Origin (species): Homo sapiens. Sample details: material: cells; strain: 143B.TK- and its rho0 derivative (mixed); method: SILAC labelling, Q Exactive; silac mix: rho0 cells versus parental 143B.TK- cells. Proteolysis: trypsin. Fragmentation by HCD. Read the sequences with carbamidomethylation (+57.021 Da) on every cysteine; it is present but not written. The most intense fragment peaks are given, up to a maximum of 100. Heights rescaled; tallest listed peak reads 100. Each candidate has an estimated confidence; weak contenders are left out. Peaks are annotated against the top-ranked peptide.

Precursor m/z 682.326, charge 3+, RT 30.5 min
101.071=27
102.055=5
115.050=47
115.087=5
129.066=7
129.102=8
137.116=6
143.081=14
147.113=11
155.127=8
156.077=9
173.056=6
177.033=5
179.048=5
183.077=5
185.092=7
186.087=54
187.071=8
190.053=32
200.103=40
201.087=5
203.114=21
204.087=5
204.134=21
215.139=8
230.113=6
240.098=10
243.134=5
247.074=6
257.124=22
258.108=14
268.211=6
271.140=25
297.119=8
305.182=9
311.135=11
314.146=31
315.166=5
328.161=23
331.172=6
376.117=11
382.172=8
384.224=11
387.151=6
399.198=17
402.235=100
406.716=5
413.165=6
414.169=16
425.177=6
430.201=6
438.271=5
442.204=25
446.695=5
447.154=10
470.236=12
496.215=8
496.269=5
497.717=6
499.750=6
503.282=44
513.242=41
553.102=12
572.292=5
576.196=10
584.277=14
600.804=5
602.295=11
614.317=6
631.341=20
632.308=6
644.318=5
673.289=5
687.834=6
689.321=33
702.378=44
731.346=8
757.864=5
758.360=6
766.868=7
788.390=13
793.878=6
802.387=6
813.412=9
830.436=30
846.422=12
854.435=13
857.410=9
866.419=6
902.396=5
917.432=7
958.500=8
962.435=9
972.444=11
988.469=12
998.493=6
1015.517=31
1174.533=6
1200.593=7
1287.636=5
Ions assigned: 147.113 y1 +K; 204.134 y2 +G; 305.182 y3 +T; 402.235 y4 +P; 503.282 y5 +T; 631.341 y6 +Q; 702.378 y7 +A; 830.436 y8 +Q; 958.500 y9 +Q; 1015.517 y10 +G; 572.292 y11++ +Q; 1200.593 y12 +G; 600.804 y12++; 1287.636 y13 +S; 644.318 y13++; 687.834 y14++ +S; 731.346 y15++ +S; 766.868 y16++ +A; 802.387 y17++ +A; 866.419 y18++ +Q; 115.050 b1 +(+43.01)-A; 186.087 b2 +A; 314.146 b3 +Q; 442.204 b4 +Q; 513.242 b5 +A; 584.277 b6 +A; 902.396 b10; 129.102 y1-H2O; 384.224 y4-H2O; 614.317 y6-NH3; 813.412 y8-NH3; 406.716 y8-H2O++; 998.493 y10-NH3; 499.750 y10-NH3++; 757.864 y16-H2O++; 758.360 y16-NH3++; 793.878 y17-NH3++; 857.410 y18-H2O++; 297.119 b3-NH3; 425.177 b4-NH3; 496.215 b5-NH3; 115.087 internal-AA-CO; 143.081 internal-AA; 200.103 internal-AQ; 230.113 internal-QT; 257.124 internal-QQ; 271.140 internal-QAA; 328.161 internal-AQQ; 399.198 internal-AQQA; 101.071 imm(Q)
Possible peptides:
1) (+43.01)-AAQQAASSSGQGQQAQTPTGK (almost certain)
Calculated monoisotopic mass: 2043.9570 Da | Matched intensity: 65% | Source protein: Casein kinase I isoform alpha (CSNK1A1, P48729) | Protein positions: 305-325 | Species: Homo sapiens | Stretches of unproven order: none